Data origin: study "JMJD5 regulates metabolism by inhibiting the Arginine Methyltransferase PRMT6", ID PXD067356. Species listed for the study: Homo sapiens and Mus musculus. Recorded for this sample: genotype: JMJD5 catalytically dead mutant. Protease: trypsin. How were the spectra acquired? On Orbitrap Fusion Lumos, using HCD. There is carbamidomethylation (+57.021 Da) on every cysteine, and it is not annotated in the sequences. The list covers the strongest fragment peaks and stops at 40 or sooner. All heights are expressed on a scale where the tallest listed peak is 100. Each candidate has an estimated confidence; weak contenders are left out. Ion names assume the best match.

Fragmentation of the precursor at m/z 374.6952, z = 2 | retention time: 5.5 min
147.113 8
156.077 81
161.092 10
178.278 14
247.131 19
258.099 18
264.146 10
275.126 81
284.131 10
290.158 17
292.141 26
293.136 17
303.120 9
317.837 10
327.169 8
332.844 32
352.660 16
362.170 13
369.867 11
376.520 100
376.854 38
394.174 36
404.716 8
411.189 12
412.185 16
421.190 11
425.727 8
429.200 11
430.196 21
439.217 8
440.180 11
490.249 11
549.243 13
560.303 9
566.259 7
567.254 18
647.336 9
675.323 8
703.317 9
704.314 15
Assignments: y1 +K 147.113; y5 560.303; y6 +S 647.336; a2 161.092
Potential peptides: {"TSGDLQK": "90%"}
Calculated mass: 747.3763 Da | Explained intensity: 5% | Bonds covered: 3 of 6 | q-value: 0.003 | Precursor neutral mass: 747.376 Da | Order taken from the database: G3-Q6